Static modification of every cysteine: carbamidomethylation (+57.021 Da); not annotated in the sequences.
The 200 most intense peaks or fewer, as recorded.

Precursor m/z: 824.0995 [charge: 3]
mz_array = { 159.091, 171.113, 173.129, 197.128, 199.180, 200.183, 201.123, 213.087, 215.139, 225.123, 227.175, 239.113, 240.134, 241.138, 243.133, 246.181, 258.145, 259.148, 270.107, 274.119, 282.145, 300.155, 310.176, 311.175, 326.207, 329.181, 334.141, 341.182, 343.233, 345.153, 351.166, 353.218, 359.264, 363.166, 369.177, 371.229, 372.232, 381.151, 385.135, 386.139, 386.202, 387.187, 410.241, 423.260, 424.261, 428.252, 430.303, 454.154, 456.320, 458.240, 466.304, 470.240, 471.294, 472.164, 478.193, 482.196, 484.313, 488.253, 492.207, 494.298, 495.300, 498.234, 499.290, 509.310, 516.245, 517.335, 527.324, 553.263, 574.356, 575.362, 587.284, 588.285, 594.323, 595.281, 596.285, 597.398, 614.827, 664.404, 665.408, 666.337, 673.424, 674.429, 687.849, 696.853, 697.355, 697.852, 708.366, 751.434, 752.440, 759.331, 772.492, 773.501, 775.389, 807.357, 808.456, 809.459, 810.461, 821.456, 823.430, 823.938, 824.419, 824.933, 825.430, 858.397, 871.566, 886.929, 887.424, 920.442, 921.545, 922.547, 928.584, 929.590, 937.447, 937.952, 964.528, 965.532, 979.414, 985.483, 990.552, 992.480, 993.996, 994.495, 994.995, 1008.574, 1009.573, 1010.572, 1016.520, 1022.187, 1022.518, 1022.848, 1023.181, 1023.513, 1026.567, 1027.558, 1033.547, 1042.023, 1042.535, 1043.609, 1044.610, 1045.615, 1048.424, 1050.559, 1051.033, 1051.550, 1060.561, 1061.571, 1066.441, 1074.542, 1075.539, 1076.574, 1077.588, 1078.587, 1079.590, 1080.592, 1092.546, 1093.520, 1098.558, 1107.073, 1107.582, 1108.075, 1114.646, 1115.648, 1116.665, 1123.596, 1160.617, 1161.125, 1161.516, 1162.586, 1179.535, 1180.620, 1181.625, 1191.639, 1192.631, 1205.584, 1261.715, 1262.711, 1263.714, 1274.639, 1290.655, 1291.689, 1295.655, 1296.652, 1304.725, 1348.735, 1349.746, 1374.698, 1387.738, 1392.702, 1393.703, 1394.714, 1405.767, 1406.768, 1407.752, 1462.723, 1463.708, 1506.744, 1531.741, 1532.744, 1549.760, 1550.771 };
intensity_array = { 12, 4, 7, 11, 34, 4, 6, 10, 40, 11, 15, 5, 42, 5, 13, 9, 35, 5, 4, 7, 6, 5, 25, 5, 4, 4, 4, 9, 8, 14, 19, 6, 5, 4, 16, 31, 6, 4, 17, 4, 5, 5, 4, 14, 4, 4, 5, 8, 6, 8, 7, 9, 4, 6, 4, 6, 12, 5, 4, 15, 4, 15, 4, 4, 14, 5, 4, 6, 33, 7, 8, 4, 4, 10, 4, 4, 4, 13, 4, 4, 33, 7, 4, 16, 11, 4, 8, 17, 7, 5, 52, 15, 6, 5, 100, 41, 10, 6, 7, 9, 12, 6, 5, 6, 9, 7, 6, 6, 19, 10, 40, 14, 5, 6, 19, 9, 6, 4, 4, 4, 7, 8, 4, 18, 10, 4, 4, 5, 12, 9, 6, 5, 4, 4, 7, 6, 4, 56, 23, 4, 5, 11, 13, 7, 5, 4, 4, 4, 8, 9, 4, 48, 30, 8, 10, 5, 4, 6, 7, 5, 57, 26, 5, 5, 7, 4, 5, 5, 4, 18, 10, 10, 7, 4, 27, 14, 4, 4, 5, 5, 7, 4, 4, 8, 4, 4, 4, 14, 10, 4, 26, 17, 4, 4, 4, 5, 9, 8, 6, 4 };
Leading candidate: GSILILTHENPDGDSLGSGLALYK, 99%
Modifications: none; Monoisotopic mass: 2469.2751 Da; Error: +0.6 ppm; Intensity explained: 41%; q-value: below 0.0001; Organism: Aquifex aeolicus; Order not shown by the fragments: G1-I3, H8-E9, G19-L20
What each peak is: 310.176 is y2 | 423.260 is y3 | 494.298 is y4 | 664.404 is y6 | 751.434 is y7 | 808.456 is y8 | 921.545 is y9 | 1008.574 is y10 | 1123.596 is y11 | 1180.620 is y12 | 1295.655 is y13 | 1392.702 is y14 | 696.853 is y14 2+ | 1506.744 is y15 | 886.929 is y17 2+ | 937.447 is y18 2+ | 993.996 is y19 2+ | 1107.073 is y21 2+ | 258.145 is b3 | 371.229 is b4 | 484.313 is b5 | 597.398 is b6 | 1078.587 is b10 | 1290.655 is b12 | 1462.723 is b14 | 1549.760 is b15 | 1162.586 is b23 2+ | 990.552 is y10-H2O | 1374.698 is y14-H2O | 687.849 is y14-H2O 2+ | 985.483 is y19-NH3 2+ | 1042.023 is y20-NH3 2+ | 1098.558 is y21-NH3 2+ | 240.134 is b3-H2O | 353.218 is b4-H2O | 466.304 is b5-H2O | 1531.741 is b15-H2O | 343.233 is a4 | 456.320 is a5 | 270.107 is PDG internal | 329.181 is SGLA internal | 381.151 is HEN internal | 385.135 is PDGD internal | 472.164 is PDGDS internal | 482.196 is THEN internal | 241.138 is b3-H2O isotope | 259.148 is b3 isotope | 372.232 is b4 isotope | 386.139 is PDGD internal isotope | 424.261 is y3 isotope | 495.300 is y4 isotope | 665.408 is y6 isotope | 697.355 is y14 2+ isotope | 697.852 is y14 2+ 2nd isotope | 752.440 is y7 isotope | 809.459 is y8 isotope | 810.461 is y8 2nd isotope | 887.424 is y17 2+ isotope | 922.547 is y9 isotope | 937.952 is y18 2+ isotope | 994.495 is y19 2+ isotope | 994.995 is y19 2+ 2nd isotope | 1009.573 is y10 isotope | 1010.572 is y10 2nd isotope | 1079.590 is b10 isotope | 1080.592 is b10 2nd isotope | 1107.582 is y21 2+ isotope | 1108.075 is y21 2+ 2nd isotope | 1181.625 is y12 isotope | 1296.652 is y13 isotope | 1393.703 is y14 isotope | 1394.714 is y14 2nd isotope | 1532.744 is b15-H2O isotope | 1550.771 is b15 isotope
Apparently also in the isolation window: TGWLVQGQLLYDQK (2+, m/z 824.94): 345.153 is b3 | 458.240 is b4 | 553.263 is y4 | 1191.639 is y10 | 1304.725 is y11

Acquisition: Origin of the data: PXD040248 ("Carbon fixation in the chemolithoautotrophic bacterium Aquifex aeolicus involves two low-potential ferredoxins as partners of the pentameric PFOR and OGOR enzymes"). The sample originates from Aquifex aeolicus. Experimental condition: strain: VF5; material: cells; medium: SME mineral medium with thiosulfate under H2/CO2; time: late exponential phase; extract: total protein extract (5% SDS), S-Trap digestion. Protease used: trypsin. Mass spectrometer Q Exactive, fragmentation HCD.